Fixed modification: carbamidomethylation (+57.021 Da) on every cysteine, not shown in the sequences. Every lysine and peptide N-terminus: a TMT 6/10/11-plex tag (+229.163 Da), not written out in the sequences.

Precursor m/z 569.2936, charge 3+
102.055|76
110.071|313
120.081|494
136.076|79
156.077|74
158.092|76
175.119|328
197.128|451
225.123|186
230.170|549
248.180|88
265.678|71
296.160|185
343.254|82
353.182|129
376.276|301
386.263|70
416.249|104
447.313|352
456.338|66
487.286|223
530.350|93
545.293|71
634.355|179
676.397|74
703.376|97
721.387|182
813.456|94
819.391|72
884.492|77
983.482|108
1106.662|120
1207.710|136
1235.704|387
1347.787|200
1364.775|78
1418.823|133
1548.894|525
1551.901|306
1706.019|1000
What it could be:
  WAFSFDEM[Oxidation]AK [99%]
Molecular formula: C74[13C]8H118N14[15N]2O21S
Theoretical neutral mass: 1704.8587 Da
Precursor mass error: +0.1 ppm
Backbone bonds with an ion: 7 of 9
Observed mass: 1704.859 Da
Peptide ends: one end was not made by the enzyme
Labelled peaks: 376.276 = y1; 447.313 = y2; 416.249 = b1; 487.286 = b2; 634.355 = b3; 721.387 = b4; 983.482 = b6; 530.350 = y3-CH4SO; 703.376 = b4-H2O; 102.055 = imm. E; 120.081 = imm. F; 230.170 = intact tag

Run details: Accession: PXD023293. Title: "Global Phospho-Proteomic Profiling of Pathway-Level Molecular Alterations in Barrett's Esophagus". The sample was prepared from Homo sapiens. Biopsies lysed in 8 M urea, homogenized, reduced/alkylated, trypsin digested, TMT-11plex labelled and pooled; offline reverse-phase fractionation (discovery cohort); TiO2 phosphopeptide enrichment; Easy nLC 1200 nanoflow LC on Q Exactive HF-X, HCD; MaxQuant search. The sample: material: esophageal biopsy; multiplexed: Barrett's esophagus, paired adjacent normal and non-Barrett's control biopsies. Digestion was done with trypsin. Instrument of acquisition: Q Exactive HF-X. Multiply charged fragments may be listed at their singly charged m/z, since the data were charge-deconvoluted.